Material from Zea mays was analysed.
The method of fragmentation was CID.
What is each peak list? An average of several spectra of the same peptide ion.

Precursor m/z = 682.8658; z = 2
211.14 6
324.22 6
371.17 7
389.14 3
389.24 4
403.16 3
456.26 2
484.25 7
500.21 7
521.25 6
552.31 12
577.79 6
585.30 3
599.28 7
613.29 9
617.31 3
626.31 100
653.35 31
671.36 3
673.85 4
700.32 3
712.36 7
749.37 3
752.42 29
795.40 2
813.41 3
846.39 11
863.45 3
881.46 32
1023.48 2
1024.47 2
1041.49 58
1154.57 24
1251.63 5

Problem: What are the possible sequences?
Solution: LPIC[Carbamidomethyl]EVTYTLR
Confidence: 99%

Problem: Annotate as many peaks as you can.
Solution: 626.31 y10++; 1041.49 y8; 881.46 y7; 653.35 y5; 752.42 y6; 1154.57 y9; 552.31 y4; 613.29 b5; 712.36 b6; 484.25 b4; 500.21 internal PIC[Carbamidomethyl]E; 371.17 internal PIC[Carbamidomethyl]; 599.28 internal PIC[Carbamidomethyl]EV; 521.25 y8++; 324.22 b3; 211.14 b2; 577.79 y9++; 1251.63 y10; 389.24 y3; 673.85 precursor-H2O++; 813.41 b7; 585.30 a5; 389.14 internal C[Carbamidomethyl]EV; 700.32 internal PIC[Carbamidomethyl]EVT; 863.45 y7-H2O; 617.31 y10-H2O++; 403.16 internal IC[Carbamidomethyl]E; 456.26 a4; 1024.47 y8-NH3; 795.40 b7-H2O; 1023.48 y8-H2O